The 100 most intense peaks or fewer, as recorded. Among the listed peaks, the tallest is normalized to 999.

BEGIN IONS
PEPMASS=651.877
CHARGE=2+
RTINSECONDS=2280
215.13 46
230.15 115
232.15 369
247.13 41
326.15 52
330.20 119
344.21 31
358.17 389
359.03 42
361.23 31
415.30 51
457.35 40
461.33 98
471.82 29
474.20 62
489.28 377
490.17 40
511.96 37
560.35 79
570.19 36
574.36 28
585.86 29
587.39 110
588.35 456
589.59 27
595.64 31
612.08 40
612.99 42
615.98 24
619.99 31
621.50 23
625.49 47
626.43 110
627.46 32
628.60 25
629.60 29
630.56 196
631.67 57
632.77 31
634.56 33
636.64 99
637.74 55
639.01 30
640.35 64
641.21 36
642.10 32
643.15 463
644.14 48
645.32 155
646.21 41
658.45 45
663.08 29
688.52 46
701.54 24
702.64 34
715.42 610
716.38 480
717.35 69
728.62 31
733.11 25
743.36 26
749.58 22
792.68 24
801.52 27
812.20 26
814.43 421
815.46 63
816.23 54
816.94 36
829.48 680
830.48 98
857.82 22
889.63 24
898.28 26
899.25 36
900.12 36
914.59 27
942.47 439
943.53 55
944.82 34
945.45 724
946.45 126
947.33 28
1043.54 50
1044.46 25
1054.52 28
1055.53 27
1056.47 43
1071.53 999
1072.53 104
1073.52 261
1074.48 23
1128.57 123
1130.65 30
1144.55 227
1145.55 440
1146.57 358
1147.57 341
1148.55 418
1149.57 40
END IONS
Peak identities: y2+ +GR at 232.15 | y3+ +E at 361.23 | y4+ +L at 474.20 | y5+ +L at 587.39 | y6+ +A at 658.45 | y7+ +G at 715.42 | y8+ +V at 814.43 | y9+ +M at 945.45 | b1+ +[+229.1629]-Q at 358.17 | b2+ +M at 489.28 | b3+ +V at 588.35 | b4+ +G at 645.32 | b6+ +AL at 829.48 | b7+ +L at 942.47 | b8+ +E at 1071.53 | b9+ +G at 1128.57 | y2-NH3+ at 215.13 | y6-H2O+ at 640.35 | b8-NH3+ at 1054.52 | a1+ at 330.20 | a2+ at 461.33 | a3+ at 560.35 | a7+ at 914.59 | a8+ at 1043.54 | precursor-H2O++ at 643.15 | b1+ isotope at 359.03 | b2+ isotope at 490.17 | b4+ isotope at 646.21 | y8+ isotope at 815.46 | b6+ isotope at 830.48 | b7+ isotope at 943.53 | y9+ isotope at 946.45 | b8+ isotope at 1072.53
Match: [+229.1629]-QMVGALLEGR [high, 99%]
Mods: a TMT 6/10/11-plex tag on the N-terminus
Elemental formula: C53[13C]4H100N15[15N]O16S
Calculated monoisotopic mass: 1301.7328 Da
Intensity explained: 60%
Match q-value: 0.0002
Protein: ER membrane protein complex subunit 9 (Emc9, Q9DB76)
Precursor neutral mass: 1301.739 Da
Order taken from the database: none

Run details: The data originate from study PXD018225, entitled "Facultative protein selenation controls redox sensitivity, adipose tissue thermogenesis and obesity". Sample organism: Mus musculus. Cleaved with trypsin. Mass spectrometer LTQ Orbitrap Velos, fragmentation CID. Fragment tolerance: 0.5 m/z.